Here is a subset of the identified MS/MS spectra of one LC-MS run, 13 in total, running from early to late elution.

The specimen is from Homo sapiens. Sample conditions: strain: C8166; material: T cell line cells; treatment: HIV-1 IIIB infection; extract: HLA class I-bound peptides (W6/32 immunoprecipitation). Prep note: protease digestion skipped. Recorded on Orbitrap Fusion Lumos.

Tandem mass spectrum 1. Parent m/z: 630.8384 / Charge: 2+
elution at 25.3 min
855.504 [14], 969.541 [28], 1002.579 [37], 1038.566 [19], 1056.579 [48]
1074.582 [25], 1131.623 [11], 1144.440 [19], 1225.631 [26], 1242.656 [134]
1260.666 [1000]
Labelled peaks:
- y8, 1002.579
- y9 +E, 1131.623
- b7, 855.504
- b8 +N, 969.541
- b9 +S, 1056.579
- b9-18, 1038.566
- p, 1260.666
Best hit: EEARKKINSW (fairly high)
Formula: C55H89N17O17; Mass error: +0.0 ppm; Neutral mass: 1259.662 Da; Residues the ladder does not order: A3-I7

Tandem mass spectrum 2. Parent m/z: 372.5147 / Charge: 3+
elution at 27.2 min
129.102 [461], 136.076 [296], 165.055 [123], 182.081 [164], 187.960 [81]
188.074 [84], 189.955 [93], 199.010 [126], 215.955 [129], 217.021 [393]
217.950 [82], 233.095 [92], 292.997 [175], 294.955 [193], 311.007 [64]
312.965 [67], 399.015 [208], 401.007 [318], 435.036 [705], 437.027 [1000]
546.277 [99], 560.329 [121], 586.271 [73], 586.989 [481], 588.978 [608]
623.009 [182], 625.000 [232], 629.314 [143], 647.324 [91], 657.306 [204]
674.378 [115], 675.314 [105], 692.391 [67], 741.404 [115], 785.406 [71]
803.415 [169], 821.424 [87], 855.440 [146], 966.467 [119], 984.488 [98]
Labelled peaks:
- y1 +Y, 182.081
- y6, 741.404
- y7 +N, 855.440
- y8 +E, 984.488
- y8-18, 966.467
- a2, 233.095
- imm. Y, 136.076
Best hit: MENGRFAKY (fairly high)
Formula: C49H74N14O14S; Mass error: -0.6 ppm; Neutral mass: 1114.522 Da; Residues the ladder does not order: G4-K8

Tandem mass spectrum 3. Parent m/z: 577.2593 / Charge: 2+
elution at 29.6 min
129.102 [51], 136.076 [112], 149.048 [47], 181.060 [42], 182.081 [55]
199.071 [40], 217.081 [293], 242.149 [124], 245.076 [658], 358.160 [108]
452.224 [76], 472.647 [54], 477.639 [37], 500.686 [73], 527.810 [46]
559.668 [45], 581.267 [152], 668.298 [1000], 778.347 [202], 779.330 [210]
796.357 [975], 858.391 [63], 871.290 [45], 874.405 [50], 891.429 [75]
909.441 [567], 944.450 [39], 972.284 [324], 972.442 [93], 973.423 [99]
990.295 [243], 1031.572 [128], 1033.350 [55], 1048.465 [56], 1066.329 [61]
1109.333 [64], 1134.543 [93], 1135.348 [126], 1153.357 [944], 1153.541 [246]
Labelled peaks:
- y1 +Y, 182.081
- y3 +RN, 452.224
- y4 +E, 581.267
- y5 +S, 668.298
- y6 +Q, 796.357
- y7 +L, 909.441
- b2 +DE, 245.076
- b3 +L, 358.160
- b7, 858.391
- b8 +N, 972.442
- y6-18, 778.347
- y6-17, 779.330
- y7-18, 891.429
- a2, 217.081
- int LQ, 242.149
- imm. Y, 136.076
Best hit: DELQSERNY (high)
Formula: C47H72N14O20; Mass error: -0.6 ppm; Neutral mass: 1152.504 Da; Residues the ladder does not order: D1-E2

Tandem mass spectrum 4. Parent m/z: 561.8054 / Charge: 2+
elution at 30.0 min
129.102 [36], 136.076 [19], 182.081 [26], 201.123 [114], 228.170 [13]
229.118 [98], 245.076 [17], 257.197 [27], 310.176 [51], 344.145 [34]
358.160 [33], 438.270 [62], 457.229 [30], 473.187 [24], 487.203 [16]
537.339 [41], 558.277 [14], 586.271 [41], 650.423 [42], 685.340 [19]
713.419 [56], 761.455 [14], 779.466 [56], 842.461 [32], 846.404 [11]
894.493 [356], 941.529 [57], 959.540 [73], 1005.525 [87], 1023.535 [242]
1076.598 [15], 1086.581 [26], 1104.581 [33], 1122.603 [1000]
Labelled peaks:
- y1 +Y, 182.081
- y2 +K, 310.176
- y3 +K, 438.270
- y4 +V, 537.339
- y5 +L, 650.423
- y6 +E, 779.466
- y7 +D, 894.493
- y8 +E, 1023.535
- b2 +VE, 229.118
- b3 +D, 344.145
- b4 +E, 473.187
- b5 +L, 586.271
- b6 +V, 685.340
- b8 +KK, 941.529
- y6-18, 761.455
- y8-18, 1005.525
- a2, 201.123
- a5, 558.277
- p, 1122.603
- int VK, 228.170
- int ED, 245.076
- int KK, 257.197
- int DEL, 358.160
- int DELV, 457.229
- int EDEL, 487.203
- imm. Y, 136.076
Best hit: VEDELVKKY (high)
Formula: C51H83N11O17; Mass error: -0.5 ppm; Neutral mass: 1121.596 Da; Residues the ladder does not order: none

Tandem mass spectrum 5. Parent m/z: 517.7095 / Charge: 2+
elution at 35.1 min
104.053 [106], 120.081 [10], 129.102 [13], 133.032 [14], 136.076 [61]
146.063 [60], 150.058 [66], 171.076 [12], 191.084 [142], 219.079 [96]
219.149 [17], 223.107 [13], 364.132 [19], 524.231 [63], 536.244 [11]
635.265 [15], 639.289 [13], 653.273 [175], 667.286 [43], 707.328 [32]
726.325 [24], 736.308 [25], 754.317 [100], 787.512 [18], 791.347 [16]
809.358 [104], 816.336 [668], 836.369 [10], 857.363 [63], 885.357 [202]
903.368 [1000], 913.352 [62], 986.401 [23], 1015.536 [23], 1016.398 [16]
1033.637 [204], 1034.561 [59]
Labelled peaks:
- y1 +M, 150.058
- y4 +RSM, 524.231
- y5 +E, 653.273
- y6 +Y, 816.336
- y7 +S, 903.368
- b2 +MS, 219.079
- b5 +YER, 667.286
- b6 +S, 754.317
- b7 +M, 885.357
- y5-18, 635.265
- b3-18, 364.132
- b6-18, 736.308
- a2, 191.084
- a5, 639.289
- a6, 726.325
- a7, 857.363
- int SYER, 536.244
- imm. M, 104.053
- imm. Y, 136.076
Best hit: MSYERSMM (high)
Formula: C41H67N11O14S3; Mass error: +1.3 ppm; Neutral mass: 1033.404 Da; Residues the ladder does not order: none

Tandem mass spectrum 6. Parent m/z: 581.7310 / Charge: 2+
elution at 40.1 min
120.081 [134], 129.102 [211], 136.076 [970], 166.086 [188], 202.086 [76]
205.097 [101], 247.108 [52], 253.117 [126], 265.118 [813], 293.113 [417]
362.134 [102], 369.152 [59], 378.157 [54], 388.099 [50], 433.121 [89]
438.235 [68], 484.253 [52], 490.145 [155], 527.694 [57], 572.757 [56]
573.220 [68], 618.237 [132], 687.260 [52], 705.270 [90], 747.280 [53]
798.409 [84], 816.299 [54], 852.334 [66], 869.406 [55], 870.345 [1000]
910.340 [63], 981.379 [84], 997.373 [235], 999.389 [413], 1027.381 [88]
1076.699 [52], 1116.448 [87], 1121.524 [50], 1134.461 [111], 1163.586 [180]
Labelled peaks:
- y1 +F, 166.086
- y2 +S, 253.117
- y4 +GK, 438.235
- y8, 870.345
- y9 +E, 999.389
- b2 +YE, 293.113
- b8, 910.340
- b9 +S, 997.373
- y8-18, 852.334
- y9-18, 981.379
- a2, 265.118
- p-17^2+, 573.220
- int CPEC, 433.121
- imm. F, 120.081
- imm. Y, 136.076
Best hit: YECPECGKSF (high)
Formula: C50H71N11O17S2; Mass error: +0.3 ppm; Neutral mass: 1161.447 Da; Residues the ladder does not order: C3-C6, G7-K8

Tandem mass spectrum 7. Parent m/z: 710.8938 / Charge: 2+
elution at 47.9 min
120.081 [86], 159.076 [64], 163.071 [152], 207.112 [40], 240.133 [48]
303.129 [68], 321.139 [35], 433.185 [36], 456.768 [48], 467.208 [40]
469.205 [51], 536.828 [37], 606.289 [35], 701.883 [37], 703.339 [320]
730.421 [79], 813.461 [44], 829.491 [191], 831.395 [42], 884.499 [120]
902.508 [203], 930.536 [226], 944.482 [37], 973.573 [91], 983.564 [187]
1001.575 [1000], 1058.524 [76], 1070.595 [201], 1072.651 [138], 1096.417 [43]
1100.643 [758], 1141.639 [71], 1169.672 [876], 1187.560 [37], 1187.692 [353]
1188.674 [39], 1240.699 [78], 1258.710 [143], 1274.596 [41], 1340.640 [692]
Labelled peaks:
- y2 +SG, 163.071
- y4 +SA, 321.139
- b6, 730.421
- b7 +V, 829.491
- b8 +T, 930.536
- b9 +A, 1001.575
- b10 +V, 1100.643
- b12 +SA, 1258.710
- y4-18, 303.129
- b8-18^2+, 456.768
- b9-18, 983.564
- b11-18, 1169.672
- b12-18, 1240.699
- a9, 973.573
- a10, 1072.651
- p-18^2+, 701.883
- int SA, 159.076
Best hit: VPYRITVTAVSASG (high)
Formula: C63H105N17O20; Mass error: +0.6 ppm; Neutral mass: 1419.773 Da; Residues the ladder does not order: V1-T6, S11-A12, S13-G14
Probably mixed in: FSENLQPHISSY [z=2] - y5 606.289, y6 703.339, y7 831.395, y8 944.482, y9 1058.524, y10 1187.560, y11 1274.596

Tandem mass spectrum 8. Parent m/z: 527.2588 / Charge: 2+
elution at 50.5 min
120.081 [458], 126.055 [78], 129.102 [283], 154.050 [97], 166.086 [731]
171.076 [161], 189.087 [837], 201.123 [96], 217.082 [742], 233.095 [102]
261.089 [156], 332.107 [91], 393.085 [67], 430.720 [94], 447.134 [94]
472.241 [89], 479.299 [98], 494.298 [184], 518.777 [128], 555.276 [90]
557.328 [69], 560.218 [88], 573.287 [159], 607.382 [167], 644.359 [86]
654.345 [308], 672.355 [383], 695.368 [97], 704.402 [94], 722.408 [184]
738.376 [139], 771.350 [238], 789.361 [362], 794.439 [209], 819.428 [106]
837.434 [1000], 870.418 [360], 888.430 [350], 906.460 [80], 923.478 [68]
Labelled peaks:
- y1 +F, 166.086
- y4 +KTV, 494.298
- y5 +L, 607.382
- y6 +D, 722.408
- y7 +D, 837.434
- b2 +SE, 217.082
- b3 +D, 332.107
- b4 +D, 447.134
- b5 +L, 560.218
- b7 +KT, 789.361
- b8 +V, 888.430
- y6-18, 704.402
- y7-18, 819.428
- b7-18, 771.350
- b8-18, 870.418
- a2, 189.087
- int TV, 201.123
- int DDLK, 472.241
- imm. F, 120.081
Best hit: SEDDLKTVF (high)
Formula: C46H72N10O18; Mass error: +0.4 ppm; Neutral mass: 1052.503 Da; Residues the ladder does not order: S1-E2, K6-T7

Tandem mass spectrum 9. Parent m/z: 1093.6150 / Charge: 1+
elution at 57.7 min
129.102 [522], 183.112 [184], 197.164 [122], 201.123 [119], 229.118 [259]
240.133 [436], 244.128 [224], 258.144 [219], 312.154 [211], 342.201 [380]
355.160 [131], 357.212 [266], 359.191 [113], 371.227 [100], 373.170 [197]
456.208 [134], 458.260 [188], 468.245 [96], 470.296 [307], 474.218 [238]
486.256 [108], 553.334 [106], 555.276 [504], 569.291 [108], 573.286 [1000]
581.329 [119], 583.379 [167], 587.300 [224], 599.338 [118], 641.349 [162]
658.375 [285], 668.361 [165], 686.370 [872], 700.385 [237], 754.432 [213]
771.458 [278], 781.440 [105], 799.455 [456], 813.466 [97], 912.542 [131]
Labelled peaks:
- b2 +VT, 201.123
- b4 +EK, 458.260
- b5 +D, 573.286
- b6 +L, 686.370
- b7 +L, 799.455
- b8 +L, 912.542
- b5-18, 555.276
- b6-18, 668.361
- b7-18, 781.440
- a6, 658.375
- a7, 771.458
- int DLL, 342.201
- int EKD-18, 355.160
- int KDL, 357.212
- int TEK, 359.191
- int EKD, 373.170
- int KDLL, 470.296
- int TEKD, 474.218
- int EKDL, 486.256
Best hit: VTEKDLLLY (high)
Formula: C51H84N10O16; Mass error: +1.0 ppm; Neutral mass: 1092.608 Da; Residues the ladder does not order: V1-T2, E3-K4

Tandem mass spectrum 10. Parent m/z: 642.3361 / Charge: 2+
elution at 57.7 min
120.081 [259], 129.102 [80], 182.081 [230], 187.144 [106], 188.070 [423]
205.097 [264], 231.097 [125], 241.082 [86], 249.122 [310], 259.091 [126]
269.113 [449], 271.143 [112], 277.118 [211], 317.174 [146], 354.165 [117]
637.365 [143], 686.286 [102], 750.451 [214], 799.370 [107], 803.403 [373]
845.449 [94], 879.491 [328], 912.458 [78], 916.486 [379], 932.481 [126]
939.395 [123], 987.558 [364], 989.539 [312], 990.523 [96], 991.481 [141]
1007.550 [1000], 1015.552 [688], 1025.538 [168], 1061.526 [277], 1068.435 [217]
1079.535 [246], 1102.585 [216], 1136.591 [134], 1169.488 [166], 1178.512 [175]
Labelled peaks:
- y1 +Y, 182.081
- y2 +S, 269.113
- y5 +RLV, 637.365
- y6 +L, 750.451
- y7 +E, 879.491
- y8 +Q, 1007.550
- y9 +E, 1136.591
- b2 +FE, 277.118
- b6, 803.403
- b7 +L, 916.486
- b8 +V, 1015.552
- b9 +S, 1102.585
- y8-18, 989.539
- y8-17, 990.523
- a2, 249.122
- a8, 987.558
- imm. F, 120.081
Best hit: FEQELRLVSY (high)
Formula: C59H90N14O18; Mass error: +1.5 ppm; Neutral mass: 1282.658 Da; Residues the ladder does not order: none
Probably mixed in: EELLLHQSEW [z=2] - y1 205.097, b2 259.091, y5 686.286, y6 799.370, y7 912.458, y8 1025.538, b9 1079.535

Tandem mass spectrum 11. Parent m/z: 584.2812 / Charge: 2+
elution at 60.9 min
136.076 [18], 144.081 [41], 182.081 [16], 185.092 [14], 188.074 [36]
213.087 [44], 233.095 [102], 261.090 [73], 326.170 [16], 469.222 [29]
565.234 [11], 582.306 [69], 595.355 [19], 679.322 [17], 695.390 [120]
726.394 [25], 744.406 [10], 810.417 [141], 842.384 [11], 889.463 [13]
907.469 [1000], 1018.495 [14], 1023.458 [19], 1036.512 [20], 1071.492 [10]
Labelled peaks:
- y1 +Y, 182.081
- y3 +RM, 469.222
- y4 +I, 582.306
- y5 +I, 695.390
- y6 +D, 810.417
- y7 +P, 907.469
- y8 +E, 1036.512
- b2 +ME, 261.090
- y7-18, 889.463
- y8-18, 1018.495
- a2, 233.095
- int PD-28, 185.092
- int PD, 213.087
- int PDI, 326.170
- int PDIIR, 595.355
- int PDIIRM, 726.394
- imm. Y, 136.076
Best hit: MEPDIIRMY (high)
Formula: C51H82N12O15S2; Mass error: +1.2 ppm; Neutral mass: 1166.548 Da; Residues the ladder does not order: R7-M8

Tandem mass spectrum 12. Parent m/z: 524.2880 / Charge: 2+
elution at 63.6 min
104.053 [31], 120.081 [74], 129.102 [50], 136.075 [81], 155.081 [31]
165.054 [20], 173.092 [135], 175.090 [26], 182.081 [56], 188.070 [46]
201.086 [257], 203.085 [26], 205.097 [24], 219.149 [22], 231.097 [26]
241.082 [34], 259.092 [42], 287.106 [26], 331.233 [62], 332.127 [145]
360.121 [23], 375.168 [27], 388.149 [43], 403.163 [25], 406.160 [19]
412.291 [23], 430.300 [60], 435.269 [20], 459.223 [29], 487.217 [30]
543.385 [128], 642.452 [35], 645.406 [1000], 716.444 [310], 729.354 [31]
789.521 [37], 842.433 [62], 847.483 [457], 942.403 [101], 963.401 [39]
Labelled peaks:
- y3 +RIF, 435.269
- y5 +PI, 645.406
- y6 +A, 716.444
- y7 +M, 847.483
- b2 +AE, 201.086
- b3 +M, 332.127
- b4 +A, 403.163
- a2, 173.092
- a4, 375.168
- int MA-28, 175.090
- int MA, 203.085
- imm. M, 104.053
- imm. F, 120.081
Best hit: AEMAPIRIF (high)
Formula: C48H78N12O12S; Mass error: +3.0 ppm; Neutral mass: 1046.561 Da; Residues the ladder does not order: A1-E2, P5-I6, R7-F9

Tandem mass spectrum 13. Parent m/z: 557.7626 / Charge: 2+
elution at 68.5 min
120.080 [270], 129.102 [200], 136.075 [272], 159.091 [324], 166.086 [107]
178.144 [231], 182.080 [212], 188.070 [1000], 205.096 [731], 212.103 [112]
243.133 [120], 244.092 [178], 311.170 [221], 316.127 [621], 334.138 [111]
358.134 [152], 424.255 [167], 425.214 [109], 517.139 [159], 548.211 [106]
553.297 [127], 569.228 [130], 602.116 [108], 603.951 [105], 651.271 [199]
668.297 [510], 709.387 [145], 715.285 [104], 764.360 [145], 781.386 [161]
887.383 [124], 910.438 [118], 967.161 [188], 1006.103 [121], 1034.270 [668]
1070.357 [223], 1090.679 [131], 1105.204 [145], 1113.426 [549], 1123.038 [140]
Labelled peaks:
- y1 +W, 205.096
- y2 +E, 334.138
- b2 +NE, 244.092
- b3 +N, 358.134
- b5 +PN, 569.228
- b6 +V, 668.297
- b7 +L, 781.386
- y2-18, 316.127
- b6-17, 651.271
- b7-17, 764.360
- int PNV, 311.170
- int PNVL, 424.255
- int NPNV, 425.214
- int PNVLE, 553.297
- imm. W, 159.091
Best hit: NENPNVLEW (high)
Formula: C49H71N13O17; Mass error: +1.4 ppm; Neutral mass: 1113.511 Da; Residues the ladder does not order: N1-E2, P4-N5